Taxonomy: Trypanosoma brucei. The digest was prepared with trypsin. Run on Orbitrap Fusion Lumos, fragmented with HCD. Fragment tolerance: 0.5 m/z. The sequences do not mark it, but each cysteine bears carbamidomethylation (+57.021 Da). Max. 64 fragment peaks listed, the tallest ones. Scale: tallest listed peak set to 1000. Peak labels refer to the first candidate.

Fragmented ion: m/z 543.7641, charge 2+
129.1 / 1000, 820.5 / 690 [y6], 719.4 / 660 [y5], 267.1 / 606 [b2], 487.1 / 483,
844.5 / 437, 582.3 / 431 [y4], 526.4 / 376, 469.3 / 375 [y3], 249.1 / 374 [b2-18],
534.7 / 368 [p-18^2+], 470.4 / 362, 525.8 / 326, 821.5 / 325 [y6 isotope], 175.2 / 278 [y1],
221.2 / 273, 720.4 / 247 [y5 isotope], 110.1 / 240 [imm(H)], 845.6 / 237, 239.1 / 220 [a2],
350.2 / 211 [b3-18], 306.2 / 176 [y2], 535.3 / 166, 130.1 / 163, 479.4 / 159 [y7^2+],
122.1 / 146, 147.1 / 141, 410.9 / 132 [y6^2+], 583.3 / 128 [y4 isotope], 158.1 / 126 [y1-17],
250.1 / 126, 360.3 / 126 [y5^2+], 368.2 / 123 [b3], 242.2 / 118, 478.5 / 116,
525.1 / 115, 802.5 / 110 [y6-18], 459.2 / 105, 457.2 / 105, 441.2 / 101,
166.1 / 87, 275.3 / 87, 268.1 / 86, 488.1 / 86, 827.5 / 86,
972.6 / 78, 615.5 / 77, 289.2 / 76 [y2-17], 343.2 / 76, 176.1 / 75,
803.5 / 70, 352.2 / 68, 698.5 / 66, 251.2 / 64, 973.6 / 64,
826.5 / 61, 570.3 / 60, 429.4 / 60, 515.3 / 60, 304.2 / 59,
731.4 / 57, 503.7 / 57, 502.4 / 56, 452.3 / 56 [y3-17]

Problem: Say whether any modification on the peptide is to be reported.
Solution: Negative.

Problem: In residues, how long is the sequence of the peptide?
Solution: Peptide length = 8 residues.

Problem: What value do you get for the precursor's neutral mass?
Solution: Neutral mass: 1085.514 Da; formula: (m/z − 1.00728) × 2.

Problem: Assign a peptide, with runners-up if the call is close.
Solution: EHTHLYMR, 99%

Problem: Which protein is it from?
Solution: Mitochondrial processing peptidase, beta subunit, putative (Tb05.28F8.230, Q57W51), residues 114 to 121.

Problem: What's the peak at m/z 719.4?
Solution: The peak at m/z 719.4 is y5: the last 5 residues (HLYMR), charge 1+.